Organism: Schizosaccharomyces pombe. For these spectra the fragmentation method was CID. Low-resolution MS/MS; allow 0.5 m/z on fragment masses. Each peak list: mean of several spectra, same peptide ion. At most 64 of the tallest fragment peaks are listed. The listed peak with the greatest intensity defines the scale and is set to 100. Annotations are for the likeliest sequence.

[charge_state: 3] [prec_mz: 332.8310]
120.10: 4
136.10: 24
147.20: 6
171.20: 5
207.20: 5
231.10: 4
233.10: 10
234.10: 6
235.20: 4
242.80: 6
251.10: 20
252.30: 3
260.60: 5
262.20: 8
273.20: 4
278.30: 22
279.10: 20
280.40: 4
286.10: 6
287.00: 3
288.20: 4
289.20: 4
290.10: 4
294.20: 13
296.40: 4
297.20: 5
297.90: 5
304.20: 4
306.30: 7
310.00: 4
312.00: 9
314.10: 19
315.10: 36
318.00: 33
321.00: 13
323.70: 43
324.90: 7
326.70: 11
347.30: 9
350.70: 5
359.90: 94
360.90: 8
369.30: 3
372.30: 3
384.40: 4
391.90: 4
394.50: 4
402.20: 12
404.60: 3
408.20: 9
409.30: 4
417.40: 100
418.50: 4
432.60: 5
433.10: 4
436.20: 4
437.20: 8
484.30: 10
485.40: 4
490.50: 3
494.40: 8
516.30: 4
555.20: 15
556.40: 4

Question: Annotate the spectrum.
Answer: 147.20 (y1), 347.30 (y3), 484.30 (y4), 555.20 (y5), 278.30 (y5++), 359.90 (y6++), 417.40 (y7++), 251.10 (a2), 136.10 (immonium Y), 485.40 (y4 isotope)

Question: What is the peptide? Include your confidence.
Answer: YDYAHISK, 0.99

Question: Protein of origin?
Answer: Probable cysteine desulfurase, mitochondrial (SPBC21D10.11c, O74351), residues 362 to 369.

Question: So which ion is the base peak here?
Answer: That's y7++ at m/z 417.40, in other words the last 7 residues (DYAHISK), charge 2+.

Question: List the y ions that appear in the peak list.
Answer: y1, y3, y4, y5, y6 and y7.